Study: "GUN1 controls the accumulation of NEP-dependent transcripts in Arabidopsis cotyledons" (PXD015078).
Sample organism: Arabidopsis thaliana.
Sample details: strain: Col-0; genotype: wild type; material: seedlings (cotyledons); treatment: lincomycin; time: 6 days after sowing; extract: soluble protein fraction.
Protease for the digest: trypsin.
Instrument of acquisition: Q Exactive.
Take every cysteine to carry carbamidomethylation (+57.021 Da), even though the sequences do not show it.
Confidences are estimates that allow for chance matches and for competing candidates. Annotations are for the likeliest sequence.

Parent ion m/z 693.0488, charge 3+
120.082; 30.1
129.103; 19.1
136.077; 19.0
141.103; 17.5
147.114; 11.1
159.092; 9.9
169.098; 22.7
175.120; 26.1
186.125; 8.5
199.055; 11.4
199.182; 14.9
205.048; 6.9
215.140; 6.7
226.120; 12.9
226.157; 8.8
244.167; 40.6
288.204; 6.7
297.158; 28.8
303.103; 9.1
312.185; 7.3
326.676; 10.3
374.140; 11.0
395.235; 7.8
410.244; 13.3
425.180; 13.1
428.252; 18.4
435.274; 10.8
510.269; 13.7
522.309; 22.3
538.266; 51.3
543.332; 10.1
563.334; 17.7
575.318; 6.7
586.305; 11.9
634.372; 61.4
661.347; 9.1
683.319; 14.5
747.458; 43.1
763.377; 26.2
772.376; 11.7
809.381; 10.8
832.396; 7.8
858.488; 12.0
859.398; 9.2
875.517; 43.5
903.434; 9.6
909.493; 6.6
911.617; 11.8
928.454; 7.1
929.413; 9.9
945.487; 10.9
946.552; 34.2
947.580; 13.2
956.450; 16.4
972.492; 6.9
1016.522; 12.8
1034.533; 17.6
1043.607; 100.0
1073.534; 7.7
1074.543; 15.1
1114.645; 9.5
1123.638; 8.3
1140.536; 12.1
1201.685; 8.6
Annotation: y(1) at 175.120, y(2) at 288.204, y(3) at 435.274, y(4) at 563.334, y(5) at 634.372, y(6) at 747.458, y(7) at 875.517, y(8) at 946.552, y(9) at 1043.607, y(9)^2 at 522.309, y(10) at 1114.645, y(11) at 1201.685, b(4) at 425.180, b(5) at 538.266, b(7) at 763.377, b(10) at 1034.533, y(7)-NH3 at 858.488, b(9)-H2O at 945.487, b(10)-H2O at 1016.522, a(5) at 510.269, int AP-CO at 141.103, int AP at 169.098, int PQ at 226.120, int PAQ at 297.158, int PAQL at 410.244, imm. F at 120.082
Peptide call: TEGHLPQLSAPAQLAQFLR
Certainty: secure, 99%
Formula: C93H149N27O27
Calculated mass: 2076.1116 Da
Precursor mass error: +6.2 ppm
Matched intensity: 60%
Bond coverage: 14 of 18
Precursor neutral mass: 2076.125 Da